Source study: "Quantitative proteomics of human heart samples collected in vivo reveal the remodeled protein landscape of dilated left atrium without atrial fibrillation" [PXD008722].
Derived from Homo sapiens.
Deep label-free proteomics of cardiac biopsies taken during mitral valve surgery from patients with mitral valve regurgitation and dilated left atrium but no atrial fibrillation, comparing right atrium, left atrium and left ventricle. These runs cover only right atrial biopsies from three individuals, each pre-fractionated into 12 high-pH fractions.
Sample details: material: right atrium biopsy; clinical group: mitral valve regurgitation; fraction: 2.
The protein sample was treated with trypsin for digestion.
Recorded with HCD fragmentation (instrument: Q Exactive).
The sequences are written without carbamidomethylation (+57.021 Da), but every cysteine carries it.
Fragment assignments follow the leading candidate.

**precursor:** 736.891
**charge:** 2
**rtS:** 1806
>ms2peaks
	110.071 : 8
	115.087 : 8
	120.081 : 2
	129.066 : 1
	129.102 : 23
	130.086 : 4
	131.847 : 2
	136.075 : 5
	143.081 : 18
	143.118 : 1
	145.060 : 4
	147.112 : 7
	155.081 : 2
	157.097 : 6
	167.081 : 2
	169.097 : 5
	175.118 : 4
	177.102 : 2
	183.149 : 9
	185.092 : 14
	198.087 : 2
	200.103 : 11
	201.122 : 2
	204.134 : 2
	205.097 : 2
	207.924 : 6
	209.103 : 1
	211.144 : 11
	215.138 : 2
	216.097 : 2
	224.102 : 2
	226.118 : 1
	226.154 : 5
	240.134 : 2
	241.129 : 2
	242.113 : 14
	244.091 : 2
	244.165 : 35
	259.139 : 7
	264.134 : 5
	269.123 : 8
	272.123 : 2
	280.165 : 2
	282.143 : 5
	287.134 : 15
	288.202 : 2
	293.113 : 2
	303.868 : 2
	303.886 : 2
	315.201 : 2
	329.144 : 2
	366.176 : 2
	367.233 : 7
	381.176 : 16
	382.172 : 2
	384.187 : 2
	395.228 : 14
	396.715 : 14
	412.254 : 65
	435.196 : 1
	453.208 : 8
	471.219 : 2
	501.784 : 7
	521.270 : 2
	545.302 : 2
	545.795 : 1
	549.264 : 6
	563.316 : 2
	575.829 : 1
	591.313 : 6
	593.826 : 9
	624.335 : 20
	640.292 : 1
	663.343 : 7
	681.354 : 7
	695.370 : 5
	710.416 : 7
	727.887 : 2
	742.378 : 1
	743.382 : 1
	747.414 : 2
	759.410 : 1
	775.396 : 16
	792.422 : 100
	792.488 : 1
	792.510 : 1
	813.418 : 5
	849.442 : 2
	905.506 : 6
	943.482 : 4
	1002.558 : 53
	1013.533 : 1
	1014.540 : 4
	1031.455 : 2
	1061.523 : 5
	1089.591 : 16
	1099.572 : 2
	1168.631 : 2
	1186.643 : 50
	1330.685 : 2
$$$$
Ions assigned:
792.422,y8
412.254,y4
1002.558,y10
1186.643,y12
244.165,y2
129.102,y1-H2O
624.335,y6
143.081,b2
775.396,y8-NH3
1089.591,y11
381.176,int PAPD
287.134,b4
185.092,int SP
242.113,int GSP
395.228,y4-NH3
396.715,y8^2
200.103,b3
211.144,int PL
183.149,int PL-CO
593.826,y12^2
115.087,a2
269.123,b4-H2O
453.208,b6-H2O
501.784,y10^2
663.343,b8-H2O
259.139,a4
147.112,y1
681.354,b8
157.097,int SP-CO
905.506,y9
591.313,int PLPAPD
549.264,int PAPDPA
226.154,y2-H2O
695.370,y7
264.134,int PSP-H2O
282.143,int PSP
169.097,int PA
1061.523,b12
130.086,y1-NH3
145.060,int GS
167.081,int SP-H2O
329.144,int GSPS
384.187,b5
471.219,b6
563.316,int PSPLPA
216.097,int AGS
366.176,b5-H2O
545.302,y11^2
224.102,int GSP-H2O
272.123,int SPS
1330.685,y14
849.442,b10
198.087,int AGS-H2O
1168.631,y12-H2O
727.887,precursor-H2O^2
315.201,y3
129.066,int AG
ID: AAGSPSPLPAPDPAPK
Match confidence: 0.99
Formula: C66H105N17O21
Monoisotopic mass: 1471.7671 Da
Bonds covered: 13 of 15
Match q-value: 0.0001
Source protein: Tether containing UBX domain for GLUT4 (ASPSCR1, Q9BZE9)
Neutral mass: 1471.767 Da
Order taken from the database: P11-D12